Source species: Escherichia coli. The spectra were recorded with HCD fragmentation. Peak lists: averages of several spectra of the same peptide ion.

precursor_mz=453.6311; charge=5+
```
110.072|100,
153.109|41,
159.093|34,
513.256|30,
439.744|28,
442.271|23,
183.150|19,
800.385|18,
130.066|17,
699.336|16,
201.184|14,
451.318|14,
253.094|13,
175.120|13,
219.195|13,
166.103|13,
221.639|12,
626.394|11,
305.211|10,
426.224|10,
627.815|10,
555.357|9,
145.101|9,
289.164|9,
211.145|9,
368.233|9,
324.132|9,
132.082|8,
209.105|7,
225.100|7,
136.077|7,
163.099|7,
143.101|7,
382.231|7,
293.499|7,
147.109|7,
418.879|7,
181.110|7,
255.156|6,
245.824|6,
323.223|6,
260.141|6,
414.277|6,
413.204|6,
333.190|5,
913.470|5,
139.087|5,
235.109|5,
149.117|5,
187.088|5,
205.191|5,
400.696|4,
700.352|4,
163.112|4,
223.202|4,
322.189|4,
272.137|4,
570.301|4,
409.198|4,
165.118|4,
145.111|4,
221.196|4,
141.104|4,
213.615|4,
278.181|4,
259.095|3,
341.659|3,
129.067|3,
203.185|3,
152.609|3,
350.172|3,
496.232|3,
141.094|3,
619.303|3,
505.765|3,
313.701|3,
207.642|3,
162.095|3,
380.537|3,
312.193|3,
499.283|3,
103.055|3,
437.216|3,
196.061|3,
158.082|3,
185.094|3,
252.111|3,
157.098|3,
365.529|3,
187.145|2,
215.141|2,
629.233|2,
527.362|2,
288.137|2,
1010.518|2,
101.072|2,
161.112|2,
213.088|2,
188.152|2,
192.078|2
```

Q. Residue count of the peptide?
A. The peptide is 16 residues long.

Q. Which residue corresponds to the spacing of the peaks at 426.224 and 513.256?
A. The difference is 87.032, which corresponds to serine (S), residue mass 87.032.

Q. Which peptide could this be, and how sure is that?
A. [iTRAQ8plex]-HIAHDFNDPLTWSHNR
Assignment confidence: 99%
Not ruled out: none

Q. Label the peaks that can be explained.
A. [(110.072, "H immonium"), (159.093, "W immonium"), (175.120, "y1"), (181.110, "int AH-CO"), (183.150, "int PL-CO"), (185.094, "int DP-CO"), (187.145, "int LT-CO"), (209.105, "int AH"), (211.145, "int PL"), (213.088, "int DP"), (213.615, "y3²⁺"), (215.141, "int LT"), (221.639, "b1²⁺"), (225.100, "int SH"), (252.111, "int HN"), (253.094, "int HD"), (255.156, "b4³⁺"), (260.141, "int TW-CO"), (272.137, "y2-NH3"), (278.181, "b2²⁺"), (288.137, "int TW"), (289.164, "y2"), (293.499, "b5³⁺"), (305.211, "whole tag"), (312.193, "int PLT"), (313.701, "b3²⁺"), (322.189, "int IAH"), (324.132, "int AHD"), (341.659, "y5-NH3²⁺"), (350.172, "y5²⁺"), (380.537, "b7³⁺"), (382.231, "b4²⁺"), (400.696, "y6²⁺"), (409.198, "y3-NH3"), (414.277, "a1"), (418.879, "b8³⁺"), (426.224, "y3"), (437.216, "int IAHD"), (439.744, "b5²⁺"), (442.271, "b1"), (496.232, "y4-NH3"), (505.765, "y8²⁺"), (513.256, "y4"), (527.362, "a2"), (555.357, "b2"), (570.301, "b7²⁺"), (619.303, "b8-NH3²⁺"), (626.394, "b3"), (627.815, "b8²⁺"), (699.336, "y5"), (800.385, "y6"), (913.470, "y7"), (1010.518, "y8")]